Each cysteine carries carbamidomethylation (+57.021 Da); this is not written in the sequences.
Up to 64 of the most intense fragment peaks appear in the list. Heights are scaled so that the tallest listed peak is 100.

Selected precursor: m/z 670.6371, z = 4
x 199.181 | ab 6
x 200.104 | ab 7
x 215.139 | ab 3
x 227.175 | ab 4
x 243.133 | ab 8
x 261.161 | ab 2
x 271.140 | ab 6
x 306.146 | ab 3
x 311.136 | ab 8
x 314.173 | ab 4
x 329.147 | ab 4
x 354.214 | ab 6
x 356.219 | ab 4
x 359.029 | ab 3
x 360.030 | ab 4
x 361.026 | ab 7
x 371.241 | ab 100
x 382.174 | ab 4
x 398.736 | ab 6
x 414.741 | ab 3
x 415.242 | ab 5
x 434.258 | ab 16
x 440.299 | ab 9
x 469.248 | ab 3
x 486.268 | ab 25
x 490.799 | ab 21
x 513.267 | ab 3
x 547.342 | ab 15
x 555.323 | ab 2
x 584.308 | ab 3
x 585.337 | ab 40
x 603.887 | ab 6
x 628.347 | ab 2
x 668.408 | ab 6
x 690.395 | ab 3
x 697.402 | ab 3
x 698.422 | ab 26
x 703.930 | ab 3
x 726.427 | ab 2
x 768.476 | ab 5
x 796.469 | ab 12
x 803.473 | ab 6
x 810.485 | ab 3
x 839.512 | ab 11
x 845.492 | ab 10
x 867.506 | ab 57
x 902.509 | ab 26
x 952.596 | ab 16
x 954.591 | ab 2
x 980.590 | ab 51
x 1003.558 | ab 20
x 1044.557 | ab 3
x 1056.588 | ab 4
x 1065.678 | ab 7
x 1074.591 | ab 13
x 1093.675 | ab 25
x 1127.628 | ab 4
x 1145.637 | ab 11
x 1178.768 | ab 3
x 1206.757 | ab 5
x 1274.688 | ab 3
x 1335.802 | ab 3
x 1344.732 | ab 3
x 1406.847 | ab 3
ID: GLLRPSTAALLLEAQAATGFLVDPVR, confident
Monoisotopic mass: 2678.5119 Da; Explained intensity: 92%; Bonds covered: 17 of 25; Order not shown by the fragments: G1-R4, P5-A8, P24-R26
What each peak is: 199.181 = int(LL-CO), 200.104 = int(AQ), 215.139 = int(LE-CO), 227.175 = int(LL), 243.133 = int(LE), 261.161 = int(FL), 271.140 = int(AQA), 306.146 = int(TGF), 311.136 = int(EAQ-H2O), 314.173 = int(LEA), 329.147 = int(EAQ), 354.214 = y3-NH3, 356.219 = int(LLE), 371.241 = y3, 398.736 = b8²⁺, 434.258 = b9²⁺, 440.299 = b4, 486.268 = y4, 490.799 = b10²⁺, 547.342 = b11²⁺, 585.337 = y5, 603.887 = b12²⁺, 628.347 = y12-H2O²⁺, 668.408 = b13²⁺, 698.422 = y6, 703.930 = b14²⁺, 768.476 = a8, 796.469 = b8, 803.473 = b16²⁺, 839.512 = a9, 845.492 = y7, 867.506 = b9, 902.509 = y8, 952.596 = a10, 980.590 = b10, 1003.558 = y9, 1056.588 = y10-H2O, 1065.678 = a11, 1074.591 = y10, 1093.675 = b11, 1127.628 = y11-H2O, 1145.637 = y11, 1178.768 = a12, 1206.757 = b12, 1335.802 = b13, 1344.732 = y13, 1406.847 = b14

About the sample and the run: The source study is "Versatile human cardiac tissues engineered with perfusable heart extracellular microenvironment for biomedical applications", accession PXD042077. Sample source (organism): Sus scrofa domesticus. Proteins were proteolysed with trypsin. MS2 spectra: HCD, acquired on Q Exactive HF.